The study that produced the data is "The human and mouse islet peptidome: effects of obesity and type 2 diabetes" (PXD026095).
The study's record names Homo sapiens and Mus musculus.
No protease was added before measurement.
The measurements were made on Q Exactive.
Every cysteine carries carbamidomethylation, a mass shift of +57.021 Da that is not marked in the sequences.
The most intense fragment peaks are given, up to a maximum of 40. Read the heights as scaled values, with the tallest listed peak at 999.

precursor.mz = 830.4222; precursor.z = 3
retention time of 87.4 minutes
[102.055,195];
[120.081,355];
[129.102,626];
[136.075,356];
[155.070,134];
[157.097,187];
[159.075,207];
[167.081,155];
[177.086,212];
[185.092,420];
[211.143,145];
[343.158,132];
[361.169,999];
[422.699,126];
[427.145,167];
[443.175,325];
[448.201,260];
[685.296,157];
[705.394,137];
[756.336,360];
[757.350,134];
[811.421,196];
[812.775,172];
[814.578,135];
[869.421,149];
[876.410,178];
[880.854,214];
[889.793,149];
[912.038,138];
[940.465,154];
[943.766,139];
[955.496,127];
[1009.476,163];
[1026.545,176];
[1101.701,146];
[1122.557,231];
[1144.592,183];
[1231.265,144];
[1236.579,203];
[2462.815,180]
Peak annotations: 177.09 (y2+ +SA); 361.17 (y4+ +PS); 448.20 (y5+ +S); 1236.58 (y11+); 185.09 (b2+ +PS); 443.18 (b4+ +EE); 685.30 (b6+ +LE); 756.34 (b7+ +A); 869.42 (b8+ +L); 940.47 (b9+ +A); 159.08 (y2-H2O+); 343.16 (y4-H2O+); 167.08 (b2-H2O+); 1009.48 (b10-H2O+); 1122.56 (b11-H2O+); 157.10 (a2+); 102.06 (imm(E)); 120.08 (imm(F))
Possible peptides:
1) PSEELEALASLLQELRDFSPSSA 90%
PTMs: none
Elemental formula: C108H173N27O40
Monoisotopic mass: 2488.2333 Da
Error: +4.6 ppm
Bonds covered: 10 of 22
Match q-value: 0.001
From protein: Neurosecretory protein VGF (VGF, O15240)
Residues: 152-174
Measured neutral mass: 2488.245 Da
Order not shown by the fragments: P1-S2, L5-E6, S10-L12, Q13-F18, P20-S21, S22-A23